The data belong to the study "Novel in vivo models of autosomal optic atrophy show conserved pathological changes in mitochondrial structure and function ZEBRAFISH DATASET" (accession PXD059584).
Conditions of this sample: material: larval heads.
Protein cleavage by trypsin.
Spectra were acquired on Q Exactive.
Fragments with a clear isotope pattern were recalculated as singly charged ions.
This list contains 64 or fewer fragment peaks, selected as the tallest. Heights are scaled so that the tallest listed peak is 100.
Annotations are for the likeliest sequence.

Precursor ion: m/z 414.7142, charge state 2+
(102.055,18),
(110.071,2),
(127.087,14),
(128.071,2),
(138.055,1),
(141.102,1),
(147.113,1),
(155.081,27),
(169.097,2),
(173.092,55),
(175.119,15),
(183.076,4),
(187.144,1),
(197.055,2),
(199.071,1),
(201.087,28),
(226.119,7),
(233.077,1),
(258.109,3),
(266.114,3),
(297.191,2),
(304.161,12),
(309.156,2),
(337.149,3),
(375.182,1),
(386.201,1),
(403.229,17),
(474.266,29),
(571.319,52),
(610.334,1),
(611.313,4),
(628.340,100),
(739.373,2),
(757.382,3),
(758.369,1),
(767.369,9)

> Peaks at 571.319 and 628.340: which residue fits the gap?
The residue mass of glycine (G) is 57.021, which matches the gap of 57.021.

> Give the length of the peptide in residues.
It contains 8 residues.

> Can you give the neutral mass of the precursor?
827.414 Da. Working: subtract the proton mass 1.00728 from the m/z, then multiply by 2.

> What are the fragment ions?
y1 +R = 175.119; y2 +E = 304.161; y3 +V = 403.229; y4 +A = 474.266; y5 +P = 571.319; y6 +G = 628.340; y7 +E = 757.382; b2 +AE = 201.087; b3 +G = 258.109; y3-NH3 = 386.201; y6-H2O = 610.334; y6-NH3 = 611.313; y7-H2O = 739.373; b2-H2O = 183.076; b4-H2O = 337.149; a2 = 173.092; int(GP-CO) = 127.087; int(PA-CO) = 141.102; int(GP) = 155.081; int(PA) = 169.097; int(GPA) = 226.119; immonium E = 102.055

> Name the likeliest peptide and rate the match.
AEGPAVER (very high, 99%)

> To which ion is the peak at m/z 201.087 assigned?
Peak at m/z 201.087, assigned b2: the first 2 residues (AE), charge 1+.

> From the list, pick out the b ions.
b2 and b3.